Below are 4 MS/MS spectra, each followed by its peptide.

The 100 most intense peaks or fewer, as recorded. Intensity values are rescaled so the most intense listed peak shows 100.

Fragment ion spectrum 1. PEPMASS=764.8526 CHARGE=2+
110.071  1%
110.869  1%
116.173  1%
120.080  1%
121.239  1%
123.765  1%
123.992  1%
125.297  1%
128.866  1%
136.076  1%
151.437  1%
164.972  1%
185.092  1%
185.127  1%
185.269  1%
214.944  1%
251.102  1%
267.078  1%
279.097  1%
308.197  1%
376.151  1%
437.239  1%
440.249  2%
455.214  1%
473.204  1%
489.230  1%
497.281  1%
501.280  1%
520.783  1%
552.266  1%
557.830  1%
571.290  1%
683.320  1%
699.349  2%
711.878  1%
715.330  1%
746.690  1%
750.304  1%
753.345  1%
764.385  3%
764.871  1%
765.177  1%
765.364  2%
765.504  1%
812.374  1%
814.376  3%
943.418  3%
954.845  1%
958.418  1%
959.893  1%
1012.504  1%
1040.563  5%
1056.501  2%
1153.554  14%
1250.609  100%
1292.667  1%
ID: YDPPLEDGAMPSAR[Label:13C(6)15N(4)] - 99%
Error: +0.2 ppm; Protein: F-actin-capping protein subunit beta (CAPZB, P47756)
Ions assigned:
mz,ion
185.13,y1
440.25,y4
571.29,y5
699.35,y7
814.38,y8
943.42,y9
1056.50,y10
1153.55,y11
1250.61,y12
683.32,y13++
279.10,b2
376.15,b3
473.20,b4
715.33,b6
958.42,b9
251.10,a2
185.09,int(PS)
308.20,int(PPL)
437.24,int(PPLE)
455.21,int(PLED)
552.27,int(PPLED)
136.08,Y immonium

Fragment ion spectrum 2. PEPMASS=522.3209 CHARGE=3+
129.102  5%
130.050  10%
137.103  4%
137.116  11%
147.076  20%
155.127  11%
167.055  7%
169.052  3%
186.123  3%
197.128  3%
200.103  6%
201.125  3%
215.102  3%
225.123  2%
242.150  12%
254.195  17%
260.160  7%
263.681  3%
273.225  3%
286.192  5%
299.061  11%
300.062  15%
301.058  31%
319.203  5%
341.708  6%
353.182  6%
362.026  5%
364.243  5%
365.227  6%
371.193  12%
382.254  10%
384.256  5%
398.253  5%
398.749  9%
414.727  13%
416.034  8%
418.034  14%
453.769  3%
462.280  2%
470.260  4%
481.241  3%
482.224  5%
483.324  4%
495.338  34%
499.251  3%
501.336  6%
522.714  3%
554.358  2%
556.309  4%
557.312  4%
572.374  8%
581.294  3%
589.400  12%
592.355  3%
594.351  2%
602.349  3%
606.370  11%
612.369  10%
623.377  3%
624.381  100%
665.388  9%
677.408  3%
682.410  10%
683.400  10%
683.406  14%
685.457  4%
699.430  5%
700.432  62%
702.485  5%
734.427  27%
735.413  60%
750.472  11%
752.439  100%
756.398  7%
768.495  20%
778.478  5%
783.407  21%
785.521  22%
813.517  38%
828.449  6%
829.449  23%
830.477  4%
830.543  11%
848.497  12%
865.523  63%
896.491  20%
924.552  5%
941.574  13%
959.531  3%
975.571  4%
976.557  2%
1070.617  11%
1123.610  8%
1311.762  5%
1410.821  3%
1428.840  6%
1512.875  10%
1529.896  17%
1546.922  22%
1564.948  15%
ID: K[Label:13C(6)15N(2)]K[Label:13C(6)15N(2)]VEAQLQELQVK[Label:13C(6)15N(2)] - 99%
Error: -0.1 ppm; Protein: Myosin-9 (MYH9, P35579)
Ions assigned:
mz,ion
155.13,y1
254.20,y2
382.25,y3
495.34,y4
624.38,y5
752.44,y6
865.52,y7
1428.84,y12
273.23,b2
137.12,b2++
501.34,b4
572.37,b5
700.43,b6
813.52,b7
941.57,b8
1070.62,b9
592.36,b10++
1311.76,b11
1410.82,b12
364.24,y3-H2O
365.23,y3-NH3
606.37,y5-H2O
734.43,y6-H2O
735.41,y6-NH3
848.50,y7-NH3
975.57,y8-H2O
976.56,y8-NH3
483.32,b4-H2O
554.36,b5-H2O
683.41,b6-NH3
398.25,b7-H2O++
398.75,b7-NH3++
924.55,b8-NH3
785.52,a7
1564.95,precursor
200.10,int(AQ)
242.15,int(QL)
353.18,int(LQE-H2O)
371.19,int(LQE)
470.26,int(ELQV)
499.25,int(QLQE)

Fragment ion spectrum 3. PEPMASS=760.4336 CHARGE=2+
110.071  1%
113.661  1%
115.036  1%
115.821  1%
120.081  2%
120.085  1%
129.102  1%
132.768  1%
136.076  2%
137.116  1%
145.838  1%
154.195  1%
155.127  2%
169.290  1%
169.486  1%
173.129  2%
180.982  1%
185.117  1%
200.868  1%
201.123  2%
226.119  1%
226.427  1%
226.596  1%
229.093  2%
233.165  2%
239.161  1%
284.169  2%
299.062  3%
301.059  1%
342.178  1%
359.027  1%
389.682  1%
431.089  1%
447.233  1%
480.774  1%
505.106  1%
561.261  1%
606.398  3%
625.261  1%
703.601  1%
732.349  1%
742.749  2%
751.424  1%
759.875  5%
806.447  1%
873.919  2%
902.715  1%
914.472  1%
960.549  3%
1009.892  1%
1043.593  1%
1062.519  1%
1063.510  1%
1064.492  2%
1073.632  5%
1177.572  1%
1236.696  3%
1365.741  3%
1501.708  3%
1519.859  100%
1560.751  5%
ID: R[Label:13C(6)15N(4)]ILNVPQELYEK[Label:13C(6)15N(2)] - 90%
Error: +0.1 ppm; Protein: Acetyl-CoA carboxylase 1 (ACACA, Q13085)
Ions assigned:
mz,ion
155.13,y1
284.17,y2
447.23,y3
914.47,y7
606.40,b5
960.55,b8
480.77,b8++
1073.63,b9
1236.70,b10
1365.74,b11
137.12,y1-H2O
751.42,precursor-H2O++
1519.86,precursor
136.08,Y immonium

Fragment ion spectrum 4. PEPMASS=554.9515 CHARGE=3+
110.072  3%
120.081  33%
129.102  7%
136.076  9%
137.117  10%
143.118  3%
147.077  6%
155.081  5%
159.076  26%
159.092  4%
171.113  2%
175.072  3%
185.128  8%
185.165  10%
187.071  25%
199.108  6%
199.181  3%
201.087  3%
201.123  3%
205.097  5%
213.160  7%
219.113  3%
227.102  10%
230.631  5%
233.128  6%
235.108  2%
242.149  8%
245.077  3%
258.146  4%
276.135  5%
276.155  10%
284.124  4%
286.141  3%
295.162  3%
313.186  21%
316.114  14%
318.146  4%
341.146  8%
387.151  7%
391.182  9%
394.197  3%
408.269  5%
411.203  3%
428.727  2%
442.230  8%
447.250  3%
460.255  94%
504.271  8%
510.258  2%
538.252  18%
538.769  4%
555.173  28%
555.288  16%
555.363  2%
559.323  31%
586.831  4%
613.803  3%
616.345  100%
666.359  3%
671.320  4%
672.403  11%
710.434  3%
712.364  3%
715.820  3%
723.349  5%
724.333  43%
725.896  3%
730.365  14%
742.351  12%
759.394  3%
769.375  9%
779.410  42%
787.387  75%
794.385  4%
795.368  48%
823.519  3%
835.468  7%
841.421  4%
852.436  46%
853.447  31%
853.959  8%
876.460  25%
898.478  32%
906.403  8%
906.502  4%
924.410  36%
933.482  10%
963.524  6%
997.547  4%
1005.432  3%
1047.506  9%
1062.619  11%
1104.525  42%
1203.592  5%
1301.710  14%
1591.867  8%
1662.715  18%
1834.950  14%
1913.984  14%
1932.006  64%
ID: K[Label:13C(6)15N(2)]FYGPEGPYGVFAGR[Label:13C(6)15N(4)] - 99%
Error: +0.3 ppm; Protein: Membrane-associated progesterone receptor component 1 (PGRMC1, O00264)
Ions assigned:
mz,ion
185.13,y1
242.15,y2
313.19,y3
460.26,y4
230.63,y4++
559.32,y5
616.35,y6
779.41,y7
876.46,y8
933.48,y9
447.25,b3
504.27,b4
730.37,b6
787.39,b7
394.20,b7++
1047.51,b9
1104.53,b10
1203.59,b11
769.38,b7-H2O
759.39,a7
155.08,int(GP)
159.08,int(EG-CO)
187.07,int(EG)
199.11,int(PE-CO)
219.11,int(FA)
227.10,int(PE)
276.14,int(FAG)
284.12,int(GPE)
318.15,int(YGP)
341.15,int(GPEG)
120.08,F immonium
136.08,Y immonium

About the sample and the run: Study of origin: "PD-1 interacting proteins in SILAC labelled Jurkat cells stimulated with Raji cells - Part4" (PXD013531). The sample was prepared from Homo sapiens. The sample: strain: Jurkat T cells with heavy-labelled Raji B cells; material: PD-1-OST affinity-purified complexes from cell lysate; extract: Strep-Tactin affinity purification. Peptides were produced with trypsin as the protease. MS/MS acquired on Orbitrap Fusion Lumos. Processing: isotope clusters collapsed and converted to charge 1; other peaks left as measured.